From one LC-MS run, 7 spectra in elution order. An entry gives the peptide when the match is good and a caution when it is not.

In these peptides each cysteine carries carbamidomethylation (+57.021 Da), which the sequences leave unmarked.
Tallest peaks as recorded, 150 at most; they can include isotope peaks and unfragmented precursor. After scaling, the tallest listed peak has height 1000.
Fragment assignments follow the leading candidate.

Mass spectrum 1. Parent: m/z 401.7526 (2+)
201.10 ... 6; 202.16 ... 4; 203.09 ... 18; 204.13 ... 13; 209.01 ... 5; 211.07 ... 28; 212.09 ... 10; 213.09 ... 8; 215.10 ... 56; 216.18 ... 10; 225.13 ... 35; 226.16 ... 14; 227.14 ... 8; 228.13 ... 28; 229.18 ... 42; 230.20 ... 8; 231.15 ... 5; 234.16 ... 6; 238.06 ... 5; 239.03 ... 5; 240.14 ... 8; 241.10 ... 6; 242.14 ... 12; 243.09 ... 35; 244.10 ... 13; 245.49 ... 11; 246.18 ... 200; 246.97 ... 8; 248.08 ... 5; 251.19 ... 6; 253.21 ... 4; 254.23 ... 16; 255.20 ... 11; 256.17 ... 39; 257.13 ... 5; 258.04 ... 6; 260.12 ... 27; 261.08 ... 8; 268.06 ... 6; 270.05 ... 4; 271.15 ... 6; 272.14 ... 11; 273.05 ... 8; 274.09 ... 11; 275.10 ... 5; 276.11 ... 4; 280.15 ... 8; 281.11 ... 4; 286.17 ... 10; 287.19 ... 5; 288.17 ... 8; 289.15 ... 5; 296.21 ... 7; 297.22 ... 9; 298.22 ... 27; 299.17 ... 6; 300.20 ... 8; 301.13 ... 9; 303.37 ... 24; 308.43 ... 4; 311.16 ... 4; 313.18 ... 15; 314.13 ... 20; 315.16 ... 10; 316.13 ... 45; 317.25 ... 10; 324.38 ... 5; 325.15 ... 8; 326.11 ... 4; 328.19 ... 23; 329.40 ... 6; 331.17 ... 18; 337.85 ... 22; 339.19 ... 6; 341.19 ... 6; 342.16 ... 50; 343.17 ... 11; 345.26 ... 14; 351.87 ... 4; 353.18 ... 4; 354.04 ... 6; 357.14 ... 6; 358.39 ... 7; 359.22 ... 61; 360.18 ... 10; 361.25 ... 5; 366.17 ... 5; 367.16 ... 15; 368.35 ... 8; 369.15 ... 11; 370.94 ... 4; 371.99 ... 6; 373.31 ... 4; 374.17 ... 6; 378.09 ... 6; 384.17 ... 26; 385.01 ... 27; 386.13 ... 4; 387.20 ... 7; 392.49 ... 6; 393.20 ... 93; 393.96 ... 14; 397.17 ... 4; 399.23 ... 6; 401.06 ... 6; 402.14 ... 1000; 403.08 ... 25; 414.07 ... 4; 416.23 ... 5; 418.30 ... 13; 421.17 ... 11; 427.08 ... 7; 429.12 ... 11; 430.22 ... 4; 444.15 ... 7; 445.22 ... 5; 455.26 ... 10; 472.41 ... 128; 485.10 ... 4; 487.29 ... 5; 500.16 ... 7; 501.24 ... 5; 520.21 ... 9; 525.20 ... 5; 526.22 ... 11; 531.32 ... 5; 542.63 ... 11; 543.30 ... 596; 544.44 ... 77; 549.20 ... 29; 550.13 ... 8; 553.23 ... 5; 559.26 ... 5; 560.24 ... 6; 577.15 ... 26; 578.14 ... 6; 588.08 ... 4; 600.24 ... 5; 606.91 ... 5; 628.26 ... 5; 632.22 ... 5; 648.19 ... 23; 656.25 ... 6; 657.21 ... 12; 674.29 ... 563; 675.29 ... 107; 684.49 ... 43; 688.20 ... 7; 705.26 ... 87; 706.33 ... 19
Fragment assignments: 246.18 = y2 | 359.22 = y3 | 472.41 = y4 | 543.30 = y5 | 674.29 = y6 | 260.12 = b2 | 331.17 = b3 | 228.13 = y2-H2O | 229.18 = y2-NH3 | 342.16 = y3-NH3 | 242.14 = b2-H2O | 243.09 = b2-NH3 | 313.18 = b3-H2O | 314.13 = b3-NH3 | 360.18 = y3 isotope | 544.44 = y5 isotope | 675.29 = y6 isotope
Top candidate: KMAILAR (confidence 90%)

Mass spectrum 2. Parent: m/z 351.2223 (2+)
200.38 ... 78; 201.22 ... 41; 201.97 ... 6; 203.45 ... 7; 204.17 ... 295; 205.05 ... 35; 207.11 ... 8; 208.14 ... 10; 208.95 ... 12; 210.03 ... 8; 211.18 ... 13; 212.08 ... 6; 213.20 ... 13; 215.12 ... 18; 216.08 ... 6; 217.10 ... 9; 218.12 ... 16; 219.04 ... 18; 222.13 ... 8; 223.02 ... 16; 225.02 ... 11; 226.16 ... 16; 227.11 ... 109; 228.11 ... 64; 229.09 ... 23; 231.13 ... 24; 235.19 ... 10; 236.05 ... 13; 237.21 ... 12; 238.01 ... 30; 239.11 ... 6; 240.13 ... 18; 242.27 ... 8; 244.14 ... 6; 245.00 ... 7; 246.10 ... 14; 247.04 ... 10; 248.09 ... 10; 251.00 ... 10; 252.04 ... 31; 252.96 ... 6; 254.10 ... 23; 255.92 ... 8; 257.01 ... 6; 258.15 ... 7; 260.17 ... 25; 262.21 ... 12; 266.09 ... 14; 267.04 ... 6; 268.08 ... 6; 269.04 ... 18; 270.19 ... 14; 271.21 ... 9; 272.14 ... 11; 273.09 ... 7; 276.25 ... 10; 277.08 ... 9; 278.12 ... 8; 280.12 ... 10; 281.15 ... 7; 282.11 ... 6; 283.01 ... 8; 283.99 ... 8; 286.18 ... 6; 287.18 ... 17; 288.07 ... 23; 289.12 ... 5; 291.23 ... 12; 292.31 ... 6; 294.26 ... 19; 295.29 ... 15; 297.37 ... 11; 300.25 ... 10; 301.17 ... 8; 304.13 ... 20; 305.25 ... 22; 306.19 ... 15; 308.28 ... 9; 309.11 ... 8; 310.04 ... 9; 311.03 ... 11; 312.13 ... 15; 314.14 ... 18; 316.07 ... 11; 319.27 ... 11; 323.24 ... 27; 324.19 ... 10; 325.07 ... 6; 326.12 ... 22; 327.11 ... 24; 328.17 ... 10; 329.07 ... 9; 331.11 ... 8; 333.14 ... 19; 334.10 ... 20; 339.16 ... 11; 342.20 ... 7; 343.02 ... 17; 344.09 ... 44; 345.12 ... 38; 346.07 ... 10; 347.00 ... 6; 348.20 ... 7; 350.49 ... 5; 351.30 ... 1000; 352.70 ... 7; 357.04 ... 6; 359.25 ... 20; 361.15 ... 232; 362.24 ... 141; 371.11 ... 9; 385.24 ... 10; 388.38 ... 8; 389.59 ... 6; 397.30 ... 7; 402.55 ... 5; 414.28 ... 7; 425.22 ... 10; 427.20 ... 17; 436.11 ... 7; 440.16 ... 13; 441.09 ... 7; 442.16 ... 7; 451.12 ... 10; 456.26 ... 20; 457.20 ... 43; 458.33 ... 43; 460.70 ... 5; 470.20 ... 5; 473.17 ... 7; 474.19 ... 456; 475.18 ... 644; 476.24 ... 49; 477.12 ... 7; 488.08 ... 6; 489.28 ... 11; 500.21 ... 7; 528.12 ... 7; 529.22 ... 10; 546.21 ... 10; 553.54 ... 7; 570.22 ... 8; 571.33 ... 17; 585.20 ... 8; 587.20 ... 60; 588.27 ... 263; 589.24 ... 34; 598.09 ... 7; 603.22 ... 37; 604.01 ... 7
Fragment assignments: -
Top candidate: unknown

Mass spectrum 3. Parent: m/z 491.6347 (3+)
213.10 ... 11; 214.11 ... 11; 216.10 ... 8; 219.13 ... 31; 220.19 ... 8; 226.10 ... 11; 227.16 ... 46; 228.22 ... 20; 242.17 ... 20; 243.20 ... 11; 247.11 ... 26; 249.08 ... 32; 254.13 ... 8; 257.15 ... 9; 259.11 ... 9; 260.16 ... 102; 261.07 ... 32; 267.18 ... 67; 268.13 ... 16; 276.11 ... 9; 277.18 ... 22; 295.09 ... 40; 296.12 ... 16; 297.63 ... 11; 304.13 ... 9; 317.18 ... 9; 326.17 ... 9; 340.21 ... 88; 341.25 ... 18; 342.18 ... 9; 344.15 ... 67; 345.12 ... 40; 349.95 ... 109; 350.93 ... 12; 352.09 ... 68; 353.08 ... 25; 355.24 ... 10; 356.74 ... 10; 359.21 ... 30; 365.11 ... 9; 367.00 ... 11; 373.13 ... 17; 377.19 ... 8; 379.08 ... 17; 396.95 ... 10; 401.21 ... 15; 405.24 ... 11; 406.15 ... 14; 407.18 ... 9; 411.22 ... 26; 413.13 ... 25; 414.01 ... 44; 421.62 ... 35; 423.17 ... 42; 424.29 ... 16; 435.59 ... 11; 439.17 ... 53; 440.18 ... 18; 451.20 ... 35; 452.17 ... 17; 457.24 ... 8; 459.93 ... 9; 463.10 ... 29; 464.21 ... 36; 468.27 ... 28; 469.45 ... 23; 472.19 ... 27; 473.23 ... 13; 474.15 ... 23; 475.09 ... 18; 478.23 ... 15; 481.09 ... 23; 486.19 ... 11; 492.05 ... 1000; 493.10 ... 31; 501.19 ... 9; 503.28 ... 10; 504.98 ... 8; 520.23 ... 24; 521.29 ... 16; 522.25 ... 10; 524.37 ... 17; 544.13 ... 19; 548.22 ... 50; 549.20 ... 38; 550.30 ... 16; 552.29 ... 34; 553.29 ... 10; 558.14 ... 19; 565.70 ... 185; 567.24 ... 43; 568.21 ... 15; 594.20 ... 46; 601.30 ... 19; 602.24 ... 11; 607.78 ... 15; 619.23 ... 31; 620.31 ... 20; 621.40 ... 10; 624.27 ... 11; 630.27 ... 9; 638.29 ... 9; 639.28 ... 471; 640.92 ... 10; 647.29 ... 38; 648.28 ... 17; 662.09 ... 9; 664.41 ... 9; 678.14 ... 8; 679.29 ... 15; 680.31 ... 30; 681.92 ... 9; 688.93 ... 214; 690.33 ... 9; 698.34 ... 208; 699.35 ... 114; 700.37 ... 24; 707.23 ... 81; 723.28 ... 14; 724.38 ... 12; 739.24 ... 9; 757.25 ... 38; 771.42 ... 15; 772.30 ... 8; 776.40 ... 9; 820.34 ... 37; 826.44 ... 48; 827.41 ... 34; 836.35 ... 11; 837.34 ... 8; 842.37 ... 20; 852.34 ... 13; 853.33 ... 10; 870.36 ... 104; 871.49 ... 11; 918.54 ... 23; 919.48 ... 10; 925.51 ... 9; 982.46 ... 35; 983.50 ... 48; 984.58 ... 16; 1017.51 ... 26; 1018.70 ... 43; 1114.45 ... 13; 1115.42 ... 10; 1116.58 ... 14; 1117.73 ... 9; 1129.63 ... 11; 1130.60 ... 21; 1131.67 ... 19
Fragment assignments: -
Top candidate: no confident match

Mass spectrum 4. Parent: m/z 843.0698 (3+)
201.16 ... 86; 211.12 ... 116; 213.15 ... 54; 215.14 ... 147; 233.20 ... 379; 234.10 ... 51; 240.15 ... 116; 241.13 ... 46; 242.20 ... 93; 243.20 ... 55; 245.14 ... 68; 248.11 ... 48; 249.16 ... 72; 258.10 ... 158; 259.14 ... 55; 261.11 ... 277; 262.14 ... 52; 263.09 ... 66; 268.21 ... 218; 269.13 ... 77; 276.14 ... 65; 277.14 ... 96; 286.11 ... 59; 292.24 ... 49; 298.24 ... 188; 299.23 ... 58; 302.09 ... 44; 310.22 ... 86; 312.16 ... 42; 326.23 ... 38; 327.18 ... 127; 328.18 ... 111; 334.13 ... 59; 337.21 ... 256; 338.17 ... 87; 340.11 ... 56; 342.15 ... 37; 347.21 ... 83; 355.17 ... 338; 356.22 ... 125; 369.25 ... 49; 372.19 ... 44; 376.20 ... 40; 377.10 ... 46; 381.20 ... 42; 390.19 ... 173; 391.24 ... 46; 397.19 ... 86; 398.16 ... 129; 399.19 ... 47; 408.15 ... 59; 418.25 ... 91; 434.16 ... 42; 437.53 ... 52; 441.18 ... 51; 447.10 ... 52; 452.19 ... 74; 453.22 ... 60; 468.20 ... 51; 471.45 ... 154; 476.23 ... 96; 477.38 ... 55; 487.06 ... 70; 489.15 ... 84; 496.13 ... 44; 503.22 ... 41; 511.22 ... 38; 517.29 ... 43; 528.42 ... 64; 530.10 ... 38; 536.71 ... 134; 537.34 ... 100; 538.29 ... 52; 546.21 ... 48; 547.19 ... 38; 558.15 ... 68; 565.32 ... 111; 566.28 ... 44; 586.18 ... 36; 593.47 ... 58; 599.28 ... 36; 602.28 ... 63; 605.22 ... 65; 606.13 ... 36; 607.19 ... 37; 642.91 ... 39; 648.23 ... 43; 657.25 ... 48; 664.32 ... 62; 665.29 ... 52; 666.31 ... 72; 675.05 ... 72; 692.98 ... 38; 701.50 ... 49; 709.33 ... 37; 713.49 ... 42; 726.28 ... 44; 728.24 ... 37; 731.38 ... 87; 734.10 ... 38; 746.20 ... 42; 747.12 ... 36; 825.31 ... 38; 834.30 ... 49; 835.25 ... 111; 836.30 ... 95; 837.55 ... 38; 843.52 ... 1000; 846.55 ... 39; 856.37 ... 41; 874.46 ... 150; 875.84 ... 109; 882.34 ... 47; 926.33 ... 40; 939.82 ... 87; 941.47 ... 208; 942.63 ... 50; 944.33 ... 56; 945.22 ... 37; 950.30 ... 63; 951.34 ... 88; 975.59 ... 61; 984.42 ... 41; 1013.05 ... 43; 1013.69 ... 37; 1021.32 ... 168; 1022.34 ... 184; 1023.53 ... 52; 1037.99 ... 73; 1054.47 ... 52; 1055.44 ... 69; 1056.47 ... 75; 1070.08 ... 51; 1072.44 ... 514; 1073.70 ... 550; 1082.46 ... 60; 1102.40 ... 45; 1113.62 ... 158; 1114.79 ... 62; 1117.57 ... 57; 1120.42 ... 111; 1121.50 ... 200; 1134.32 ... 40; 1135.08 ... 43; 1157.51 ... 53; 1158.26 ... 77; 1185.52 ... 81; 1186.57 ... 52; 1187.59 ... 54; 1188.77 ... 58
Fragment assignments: -
Top candidate: unassigned

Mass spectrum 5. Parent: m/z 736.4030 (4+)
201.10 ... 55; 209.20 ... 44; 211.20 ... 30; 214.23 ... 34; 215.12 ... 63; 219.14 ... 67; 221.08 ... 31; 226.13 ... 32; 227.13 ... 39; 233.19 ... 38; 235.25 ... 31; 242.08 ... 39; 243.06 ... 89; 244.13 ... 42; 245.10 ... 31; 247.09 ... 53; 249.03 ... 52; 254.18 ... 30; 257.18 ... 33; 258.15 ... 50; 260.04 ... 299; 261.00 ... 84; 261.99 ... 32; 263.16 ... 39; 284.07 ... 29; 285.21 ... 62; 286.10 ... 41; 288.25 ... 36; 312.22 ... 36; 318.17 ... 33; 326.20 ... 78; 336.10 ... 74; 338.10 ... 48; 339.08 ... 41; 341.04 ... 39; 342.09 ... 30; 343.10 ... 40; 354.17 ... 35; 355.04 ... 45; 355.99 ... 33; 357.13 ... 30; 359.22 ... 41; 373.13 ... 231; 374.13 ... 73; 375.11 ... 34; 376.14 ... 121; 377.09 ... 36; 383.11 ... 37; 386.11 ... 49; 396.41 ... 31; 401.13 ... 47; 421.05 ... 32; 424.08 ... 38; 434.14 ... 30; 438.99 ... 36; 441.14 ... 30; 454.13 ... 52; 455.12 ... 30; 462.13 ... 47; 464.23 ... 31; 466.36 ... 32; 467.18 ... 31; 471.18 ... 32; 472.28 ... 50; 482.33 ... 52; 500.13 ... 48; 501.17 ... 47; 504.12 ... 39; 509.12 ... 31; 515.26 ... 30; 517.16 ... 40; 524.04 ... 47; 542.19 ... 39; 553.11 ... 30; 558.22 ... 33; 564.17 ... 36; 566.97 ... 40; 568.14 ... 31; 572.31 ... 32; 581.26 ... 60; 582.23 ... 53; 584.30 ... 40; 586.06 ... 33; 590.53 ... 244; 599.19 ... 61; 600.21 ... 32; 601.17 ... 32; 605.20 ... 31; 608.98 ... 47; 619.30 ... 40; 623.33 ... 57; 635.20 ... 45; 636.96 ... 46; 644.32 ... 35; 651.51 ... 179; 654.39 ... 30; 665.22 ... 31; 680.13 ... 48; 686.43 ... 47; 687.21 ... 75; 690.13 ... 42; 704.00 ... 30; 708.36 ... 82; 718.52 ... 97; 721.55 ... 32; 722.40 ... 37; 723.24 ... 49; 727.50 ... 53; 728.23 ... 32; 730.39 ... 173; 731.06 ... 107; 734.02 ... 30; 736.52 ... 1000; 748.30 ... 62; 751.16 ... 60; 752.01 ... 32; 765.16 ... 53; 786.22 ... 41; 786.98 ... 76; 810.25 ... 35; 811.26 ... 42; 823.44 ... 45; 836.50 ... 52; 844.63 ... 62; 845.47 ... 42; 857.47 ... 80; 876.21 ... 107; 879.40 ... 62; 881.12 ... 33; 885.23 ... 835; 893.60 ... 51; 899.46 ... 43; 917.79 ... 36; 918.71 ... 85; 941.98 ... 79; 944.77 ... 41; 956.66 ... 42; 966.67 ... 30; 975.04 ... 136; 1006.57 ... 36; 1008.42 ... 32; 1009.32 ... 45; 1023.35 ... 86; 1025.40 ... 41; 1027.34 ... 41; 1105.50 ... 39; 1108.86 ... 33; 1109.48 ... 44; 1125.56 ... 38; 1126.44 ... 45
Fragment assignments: -
Top candidate: unassigned

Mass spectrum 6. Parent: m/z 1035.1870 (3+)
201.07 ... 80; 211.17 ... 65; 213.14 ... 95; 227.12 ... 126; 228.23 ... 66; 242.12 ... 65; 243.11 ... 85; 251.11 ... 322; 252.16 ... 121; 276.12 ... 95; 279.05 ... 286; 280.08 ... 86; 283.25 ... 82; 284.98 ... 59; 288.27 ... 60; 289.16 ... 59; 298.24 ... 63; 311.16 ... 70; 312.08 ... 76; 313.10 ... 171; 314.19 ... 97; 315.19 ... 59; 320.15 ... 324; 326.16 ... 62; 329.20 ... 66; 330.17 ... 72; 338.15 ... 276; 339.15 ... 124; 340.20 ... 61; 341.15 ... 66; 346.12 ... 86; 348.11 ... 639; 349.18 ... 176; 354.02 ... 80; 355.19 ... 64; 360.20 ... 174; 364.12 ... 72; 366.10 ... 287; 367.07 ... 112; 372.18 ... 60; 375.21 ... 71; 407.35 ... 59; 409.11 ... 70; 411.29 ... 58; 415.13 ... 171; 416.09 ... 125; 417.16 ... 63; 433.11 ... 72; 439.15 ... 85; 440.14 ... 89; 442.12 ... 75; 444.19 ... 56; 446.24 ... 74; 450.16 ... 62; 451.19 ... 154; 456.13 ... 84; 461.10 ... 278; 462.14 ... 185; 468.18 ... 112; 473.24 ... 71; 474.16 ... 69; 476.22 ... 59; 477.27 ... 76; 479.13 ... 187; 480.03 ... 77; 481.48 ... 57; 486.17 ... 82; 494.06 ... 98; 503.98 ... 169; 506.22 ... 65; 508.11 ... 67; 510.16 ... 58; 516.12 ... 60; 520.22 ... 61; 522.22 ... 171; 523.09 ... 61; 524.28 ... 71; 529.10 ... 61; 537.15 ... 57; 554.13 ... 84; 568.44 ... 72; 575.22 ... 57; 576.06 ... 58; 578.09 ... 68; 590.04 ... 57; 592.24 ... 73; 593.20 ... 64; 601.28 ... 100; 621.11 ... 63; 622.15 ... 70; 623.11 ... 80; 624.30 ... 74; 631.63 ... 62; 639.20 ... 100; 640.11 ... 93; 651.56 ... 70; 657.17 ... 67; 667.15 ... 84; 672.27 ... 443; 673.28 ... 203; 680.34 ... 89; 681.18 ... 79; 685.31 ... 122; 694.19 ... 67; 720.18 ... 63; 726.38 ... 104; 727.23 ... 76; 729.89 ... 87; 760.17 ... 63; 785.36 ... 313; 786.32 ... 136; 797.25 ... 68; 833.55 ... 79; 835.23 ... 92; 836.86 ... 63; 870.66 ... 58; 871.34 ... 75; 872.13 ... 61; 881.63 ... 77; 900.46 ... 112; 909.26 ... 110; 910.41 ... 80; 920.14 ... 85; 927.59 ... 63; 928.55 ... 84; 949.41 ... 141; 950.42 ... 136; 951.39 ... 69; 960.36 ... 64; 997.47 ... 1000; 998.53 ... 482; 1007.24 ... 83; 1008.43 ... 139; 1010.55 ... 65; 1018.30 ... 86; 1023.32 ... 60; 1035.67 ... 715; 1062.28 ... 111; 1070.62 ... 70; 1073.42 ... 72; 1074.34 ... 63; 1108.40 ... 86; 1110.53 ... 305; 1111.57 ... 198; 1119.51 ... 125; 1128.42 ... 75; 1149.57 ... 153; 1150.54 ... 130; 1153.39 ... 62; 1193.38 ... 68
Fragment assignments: 360.20 = y3 | 473.24 = y4 | 601.28 = y5 | 672.27 = y6 | 949.41 = y8 | 1149.57 = y10 | 680.34 = y12(2+) | 279.05 = b2 | 366.10 = b3 | 479.13 = b4 | 592.24 = b5 | 348.11 = b3-H2O | 251.11 = a2 | 338.15 = a3 | 451.19 = a4 | 480.03 = b4 isotope | 673.28 = y6 isotope | 1150.54 = y10 isotope
Top candidate: DYSLIGAEALSEHNPFPLSLNYAQIANR (confidence 99%)

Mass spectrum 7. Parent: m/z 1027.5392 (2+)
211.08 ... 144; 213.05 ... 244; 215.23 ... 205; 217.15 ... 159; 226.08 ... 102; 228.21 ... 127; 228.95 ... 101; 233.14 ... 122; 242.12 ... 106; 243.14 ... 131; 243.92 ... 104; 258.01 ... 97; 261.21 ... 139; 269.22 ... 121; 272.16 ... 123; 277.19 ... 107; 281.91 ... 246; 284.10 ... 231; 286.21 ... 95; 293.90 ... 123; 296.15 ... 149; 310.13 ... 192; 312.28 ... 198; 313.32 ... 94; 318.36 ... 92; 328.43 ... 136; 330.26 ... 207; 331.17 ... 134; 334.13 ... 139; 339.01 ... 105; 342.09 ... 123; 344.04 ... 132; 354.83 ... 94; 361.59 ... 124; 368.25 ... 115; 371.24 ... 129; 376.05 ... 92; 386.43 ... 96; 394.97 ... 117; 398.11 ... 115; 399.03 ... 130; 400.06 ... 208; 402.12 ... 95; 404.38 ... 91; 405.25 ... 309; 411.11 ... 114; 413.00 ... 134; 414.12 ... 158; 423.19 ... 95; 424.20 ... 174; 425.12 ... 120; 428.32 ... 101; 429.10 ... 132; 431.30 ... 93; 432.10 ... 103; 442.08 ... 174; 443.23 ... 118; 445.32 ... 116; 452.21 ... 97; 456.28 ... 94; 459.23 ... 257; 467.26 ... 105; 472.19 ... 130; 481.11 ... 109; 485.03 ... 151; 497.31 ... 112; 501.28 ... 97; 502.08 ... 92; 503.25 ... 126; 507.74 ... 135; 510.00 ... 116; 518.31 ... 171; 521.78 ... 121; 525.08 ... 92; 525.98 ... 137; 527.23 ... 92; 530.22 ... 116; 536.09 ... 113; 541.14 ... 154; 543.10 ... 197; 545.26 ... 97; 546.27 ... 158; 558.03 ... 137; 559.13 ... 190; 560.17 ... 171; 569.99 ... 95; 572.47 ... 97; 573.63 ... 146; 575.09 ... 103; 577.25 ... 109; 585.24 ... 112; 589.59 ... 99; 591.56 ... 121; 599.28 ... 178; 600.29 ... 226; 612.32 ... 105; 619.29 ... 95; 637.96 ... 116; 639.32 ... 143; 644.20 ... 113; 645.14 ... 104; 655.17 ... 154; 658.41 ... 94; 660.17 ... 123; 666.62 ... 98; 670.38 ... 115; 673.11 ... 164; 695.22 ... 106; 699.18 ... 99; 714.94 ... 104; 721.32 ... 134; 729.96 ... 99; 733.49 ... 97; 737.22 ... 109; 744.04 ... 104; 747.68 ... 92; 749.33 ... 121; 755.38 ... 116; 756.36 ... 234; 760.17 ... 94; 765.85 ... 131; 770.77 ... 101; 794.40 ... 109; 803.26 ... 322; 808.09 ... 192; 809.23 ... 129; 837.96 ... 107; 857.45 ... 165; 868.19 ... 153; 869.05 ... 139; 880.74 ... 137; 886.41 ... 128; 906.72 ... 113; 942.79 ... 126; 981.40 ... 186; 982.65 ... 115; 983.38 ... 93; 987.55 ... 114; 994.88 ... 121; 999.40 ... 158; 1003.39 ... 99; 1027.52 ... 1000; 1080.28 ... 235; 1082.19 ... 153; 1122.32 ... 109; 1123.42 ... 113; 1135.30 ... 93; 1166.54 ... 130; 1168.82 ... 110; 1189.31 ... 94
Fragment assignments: -
Top candidate: unknown

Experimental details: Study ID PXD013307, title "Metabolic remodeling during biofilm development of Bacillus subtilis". This sample is of Bacillus subtilis subsp. subtilis NCIB 3610 = ATCC 6051 = DSM 10 origin. The sample: strain: NCIB 3610; material: pellicle biofilm cells; time: 28 h. Enzyme: trypsin. The data were collected using HCD fragmentation. MS2 resolution: low (0.5 m/z tolerance).